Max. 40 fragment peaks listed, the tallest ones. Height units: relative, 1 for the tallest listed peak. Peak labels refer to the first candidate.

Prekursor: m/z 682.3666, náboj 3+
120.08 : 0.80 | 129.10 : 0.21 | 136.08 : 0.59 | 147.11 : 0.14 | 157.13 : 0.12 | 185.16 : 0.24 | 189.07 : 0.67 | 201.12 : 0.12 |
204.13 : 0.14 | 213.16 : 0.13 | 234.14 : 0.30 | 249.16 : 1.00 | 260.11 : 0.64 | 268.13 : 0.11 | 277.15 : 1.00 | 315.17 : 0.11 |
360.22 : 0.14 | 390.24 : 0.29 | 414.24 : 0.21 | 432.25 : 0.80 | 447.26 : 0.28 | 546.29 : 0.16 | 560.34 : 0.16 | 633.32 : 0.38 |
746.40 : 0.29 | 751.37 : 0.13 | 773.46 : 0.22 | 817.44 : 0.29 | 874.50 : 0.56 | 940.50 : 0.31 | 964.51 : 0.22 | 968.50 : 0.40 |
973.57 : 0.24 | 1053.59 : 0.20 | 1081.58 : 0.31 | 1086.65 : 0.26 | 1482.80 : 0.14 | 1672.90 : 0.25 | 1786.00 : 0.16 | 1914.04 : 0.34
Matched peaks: 147.11 (y1), 234.14 (y2), 432.25 (y4), 546.29 (y5), 633.32 (y6), 746.40 (y7), 817.44 (y8), 964.51 (y9), 1672.90 (y15), 1786.00 (y16), 1914.04 (y18), 189.07 (b2), 260.11 (b3), 968.50 (b9), 1081.58 (b10), 129.10 (y1-18), 414.24 (y4-18), 940.50 (a9), 1053.59 (a10), 185.16 (int VI-28), 201.12 (int LS), 213.16 (int VI), 315.17 (int LSN), 120.08 (imm. F)
ID: MGALNERPVIFALSNPTSK (0.99)
Modified residues: none
Calculated mass: 2044.0775 Da
Order taken from the database: N5-V9, P16-T17

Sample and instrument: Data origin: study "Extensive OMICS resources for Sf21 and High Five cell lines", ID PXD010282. The study covers Spodoptera frugiperda and Trichoplusia ni. Recorded for this sample: strain: Sf21; material: cells; extract: tryptic peptides, high pH reversed-phase prefractionated; method: MaxQuant Andromeda peak list, HCD FTMS. The protease used was trypsin. Note that fragments of known charge are reported as if singly charged.